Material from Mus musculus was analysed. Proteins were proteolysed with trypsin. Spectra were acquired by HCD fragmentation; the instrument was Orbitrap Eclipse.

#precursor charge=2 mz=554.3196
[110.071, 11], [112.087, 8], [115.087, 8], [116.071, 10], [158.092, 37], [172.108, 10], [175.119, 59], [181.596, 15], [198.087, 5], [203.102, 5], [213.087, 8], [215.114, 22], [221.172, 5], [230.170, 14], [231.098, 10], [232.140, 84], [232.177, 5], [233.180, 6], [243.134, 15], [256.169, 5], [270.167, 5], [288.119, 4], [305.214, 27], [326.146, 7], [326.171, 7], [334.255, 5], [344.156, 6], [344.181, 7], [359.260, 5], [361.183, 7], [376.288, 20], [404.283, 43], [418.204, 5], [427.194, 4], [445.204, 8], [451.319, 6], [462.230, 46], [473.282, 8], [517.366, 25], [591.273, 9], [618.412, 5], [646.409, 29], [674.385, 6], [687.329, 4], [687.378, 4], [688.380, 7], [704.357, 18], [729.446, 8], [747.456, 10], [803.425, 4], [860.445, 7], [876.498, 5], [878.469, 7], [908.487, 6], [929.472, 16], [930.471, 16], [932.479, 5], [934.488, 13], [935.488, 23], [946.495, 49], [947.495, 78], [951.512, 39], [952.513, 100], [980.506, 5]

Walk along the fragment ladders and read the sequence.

Neutral mass 1106.625 Da (precursor m/z 554.3196, 2+).

y ladder as read from the C-terminus, with water plus a proton (19.018) as the base:
y1 175.119: +156.101 = R
y2 232.140: +57.021 = G
y3 361.183: +129.043 = E
y4 462.230: +101.047 = T
y5 591.273: +129.043 = E
y6 704.357: +113.084 = L/I
MH+ - last y ion: 403.27 = V with the terminal +304.21

b series, read from the N-terminus, beginning at a proton (1.007):
b1 404.283: +403.276 = V with the terminal +304.21
b2 517.366: +113.083 = L/I
b3 646.409: +129.043 = E
b4 747.456: +101.047 = T
b5 876.498: +129.042 = E
MH+ minus water minus the last b ion: 213.12 = maybe G + R, or N + V; order not shown

The matching peptide is (+304.21)-VLETEGR; 1106.626 Da is its calculated mass. Telling L from I takes more than these masses.

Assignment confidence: very high, 99%
Peaks accounted for:
  175.119 y1
  232.140 y2
  361.183 y3
  462.230 y4
  591.273 y5
  704.357 y6
  404.283 b1
  517.366 b2
  646.409 b3
  747.456 b4
  876.498 b5
  158.092 y1-NH3
  215.114 y2-NH3
  344.156 y3-NH3
  445.204 y4-NH3
  687.329 y6-NH3
  729.446 b4-H2O
  376.288 a1
  618.412 a3
  203.102 int ET-CO
  213.087 int ET-H2O
  231.098 int ET
  243.134 int LE
  288.119 int TEG
  326.171 int LET-H2O
  344.181 int LET
  112.087 imm. R-NH3
  305.214 tag ion